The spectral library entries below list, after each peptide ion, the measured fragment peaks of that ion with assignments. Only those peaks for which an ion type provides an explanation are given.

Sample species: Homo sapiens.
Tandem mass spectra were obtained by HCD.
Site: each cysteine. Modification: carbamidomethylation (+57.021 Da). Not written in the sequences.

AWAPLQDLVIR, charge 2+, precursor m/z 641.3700
169.097 [0.028][AP internal]  175.119 [0.118][y1]  183.149 [0.186][PL-CO internal]
211.144 [0.097][PL internal]  230.128 [0.171][a2]  242.148 [0.026][LQ internal]
258.123 [0.673][b2]  288.202 [0.028][y2]  329.158 [0.076][b3]
339.203 [0.042][PLQ internal]  387.270 [0.031][y3]  454.230 [0.030][PLQD internal]
477.291 [0.492][y8(2+)]  500.355 [0.092][y4]  512.810 [0.113][y9(2+)]
615.381 [0.169][y5]  666.382 [0.028][PLQDLV internal]  726.418 [0.031][y6-NH3]
743.441 [0.333][y6]  856.529 [0.159][y7]  953.576 [1.000][y8]
1024.613 [0.410][y9]
Confidence in the match: 99%